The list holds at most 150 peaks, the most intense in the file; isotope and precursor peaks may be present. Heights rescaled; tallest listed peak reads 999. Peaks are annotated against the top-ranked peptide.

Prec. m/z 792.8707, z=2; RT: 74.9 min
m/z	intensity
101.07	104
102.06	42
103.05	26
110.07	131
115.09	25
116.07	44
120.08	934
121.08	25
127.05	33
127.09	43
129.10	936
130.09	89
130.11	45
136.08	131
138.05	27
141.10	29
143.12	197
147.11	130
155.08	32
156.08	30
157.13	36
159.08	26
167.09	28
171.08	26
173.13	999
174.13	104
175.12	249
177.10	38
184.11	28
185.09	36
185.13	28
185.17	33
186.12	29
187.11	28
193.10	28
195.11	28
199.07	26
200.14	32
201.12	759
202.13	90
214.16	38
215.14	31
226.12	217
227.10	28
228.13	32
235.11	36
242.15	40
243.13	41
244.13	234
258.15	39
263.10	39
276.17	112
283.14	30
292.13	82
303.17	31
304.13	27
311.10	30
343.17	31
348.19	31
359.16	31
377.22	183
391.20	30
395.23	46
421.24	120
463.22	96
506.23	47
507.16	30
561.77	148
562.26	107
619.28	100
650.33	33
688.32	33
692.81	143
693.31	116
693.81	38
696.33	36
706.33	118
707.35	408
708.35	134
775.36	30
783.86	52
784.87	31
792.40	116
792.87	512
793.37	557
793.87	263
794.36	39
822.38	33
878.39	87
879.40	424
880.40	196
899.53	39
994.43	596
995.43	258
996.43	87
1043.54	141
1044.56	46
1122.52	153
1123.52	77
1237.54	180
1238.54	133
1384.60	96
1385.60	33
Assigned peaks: 175.12 y1, 276.17 y2, 377.22 y3, 650.33 y5, 707.35 y6, 822.38 y7, 879.40 y8, 994.43 y9, 1122.52 y10, 561.77 y10++, 1237.54 y11, 619.28 y11++, 692.81 y12++, 201.12 b2, 348.19 b3, 463.22 b4, 706.33 b6, 878.39 b8, 173.13 a2, 783.86 parent-H2O++, 792.87 parent++, 215.14 IT internal, 235.11 FD-CO internal, 244.13 DK internal, 263.10 FD internal, 359.16 DKD internal, 391.20 FDK internal, 506.23 FDKD internal, 120.08 imm(F), 121.08 imm(F) isotope, 174.13 a2 isotope, 202.13 b2 isotope, 693.31 y12++ isotope, 793.37 parent++ isotope, 793.87 parent++ 2nd isotope, 794.36 parent++ 3rd isotope, 880.40 y8 isotope, 995.43 y9 isotope, 996.43 y9 2nd isotope, 1123.52 y10 isotope, 1238.54 y11 isotope
Leading candidate: SLFDKDGDGC(+57.02)ITTR (0.99)
Mods: carbamidomethylation on C10 | Bond coverage: 11 of 13 | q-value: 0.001 | Protein: Calmodulin-like protein 3 (CALML3, P27482) | Residues: 18-31 | Species: Homo sapiens | Observed mass: 1583.727 Da | Cleavage: one end was not made by the enzyme | Order not shown by the fragments: S1-L2, C10-I11

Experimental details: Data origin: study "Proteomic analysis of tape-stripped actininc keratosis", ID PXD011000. The sample originates from Homo sapiens. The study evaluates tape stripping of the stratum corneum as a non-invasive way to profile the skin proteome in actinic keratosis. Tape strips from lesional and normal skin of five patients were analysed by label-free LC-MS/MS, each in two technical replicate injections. The sample: material: skin stratum corneum (tape strip); clinical group: actinic keratosis lesion. Enzymatic digestion was performed using trypsin. Fragmentation: HCD; instrument: Q Exactive.